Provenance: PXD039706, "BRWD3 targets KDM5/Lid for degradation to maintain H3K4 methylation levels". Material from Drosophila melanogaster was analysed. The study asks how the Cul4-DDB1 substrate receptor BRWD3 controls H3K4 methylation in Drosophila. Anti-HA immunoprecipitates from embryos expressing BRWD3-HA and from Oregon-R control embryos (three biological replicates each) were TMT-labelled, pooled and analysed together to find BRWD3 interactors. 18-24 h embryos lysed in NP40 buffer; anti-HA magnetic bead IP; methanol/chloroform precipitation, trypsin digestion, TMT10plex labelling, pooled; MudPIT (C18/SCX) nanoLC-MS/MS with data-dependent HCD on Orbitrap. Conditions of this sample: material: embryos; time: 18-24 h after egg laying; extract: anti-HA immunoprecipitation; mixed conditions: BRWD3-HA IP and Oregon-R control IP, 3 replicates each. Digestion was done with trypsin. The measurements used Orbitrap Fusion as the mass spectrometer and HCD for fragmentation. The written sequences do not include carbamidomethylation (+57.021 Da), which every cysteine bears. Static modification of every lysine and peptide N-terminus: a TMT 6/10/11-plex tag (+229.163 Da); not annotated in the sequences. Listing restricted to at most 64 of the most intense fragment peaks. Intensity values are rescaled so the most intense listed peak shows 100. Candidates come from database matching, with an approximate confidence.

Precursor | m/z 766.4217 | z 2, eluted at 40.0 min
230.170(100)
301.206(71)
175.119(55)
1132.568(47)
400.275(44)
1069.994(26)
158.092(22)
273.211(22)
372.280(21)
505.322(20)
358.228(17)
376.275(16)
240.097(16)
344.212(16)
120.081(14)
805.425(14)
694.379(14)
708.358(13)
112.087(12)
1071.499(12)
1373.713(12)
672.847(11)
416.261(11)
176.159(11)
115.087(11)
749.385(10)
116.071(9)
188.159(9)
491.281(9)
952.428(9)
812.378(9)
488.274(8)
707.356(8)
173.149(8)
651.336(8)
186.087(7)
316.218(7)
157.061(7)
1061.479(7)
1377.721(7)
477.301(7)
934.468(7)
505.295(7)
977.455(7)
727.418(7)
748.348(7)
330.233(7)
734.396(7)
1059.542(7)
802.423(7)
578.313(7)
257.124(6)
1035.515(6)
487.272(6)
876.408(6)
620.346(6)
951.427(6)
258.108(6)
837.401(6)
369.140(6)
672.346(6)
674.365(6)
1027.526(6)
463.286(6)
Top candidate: AVPTEANDEK - 99%
PTMs: only the fixed ones | Theoretical neutral mass: 1530.8295 Da | Precursor error: -0.4 ppm | Explained intensity: 43% | Cleavages seen: 8 of 9 | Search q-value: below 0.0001 | From protein: Zinc finger matrin-type protein CG9776 (CG9776, Q9V468) | Protein's organism: Drosophila melanogaster | Measured neutral mass: 1530.829 Da | Stretches of unproven order: A6-N7
Peak assignments:
230.170(100) [cleaved tag]
301.206(71) [b1]
175.119(55) [?]
1132.568(47) [y8]
400.275(44) [b2]
1069.994(26) [?]
158.092(22) [?]
273.211(22) [a1]
372.280(21) [a2]
505.322(20) [y2]
358.228(17) [?]
376.275(16) [y1]
240.097(16) [?]
344.212(16) [?]
120.081(14) [?]
805.425(14) [y5]
694.379(14) [?]
708.358(13) [?]
112.087(12) [?]
1071.499(12) [?]
1373.713(12) [?]
672.847(11) [?]
416.261(11) [?]
176.159(11) [?]
115.087(11) [?]
749.385(10) [?]
116.071(9) [?]
188.159(9) [?]
491.281(9) [?]
952.428(9) [?]
812.378(9) [?]
488.274(8) [?]
707.356(8) [?]
173.149(8) [?]
651.336(8) [?]
186.087(7) [?]
316.218(7) [?]
157.061(7) [?]
1061.479(7) [?]
1377.721(7) [?]
477.301(7) [?]
934.468(7) [y6]
505.295(7) [?]
977.455(7) [?]
727.418(7) [b5]
748.348(7) [?]
330.233(7) [?]
734.396(7) [?]
1059.542(7) [?]
802.423(7) [?]
578.313(7) [?]
257.124(6) [?]
1035.515(6) [y7]
487.272(6) [?]
876.408(6) [?]
620.346(6) [y3]
951.427(6) [?]
258.108(6) [?]
837.401(6) [?]
369.140(6) [?]
672.346(6) [?]
674.365(6) [?]
1027.526(6) [b8]
463.286(6) [?]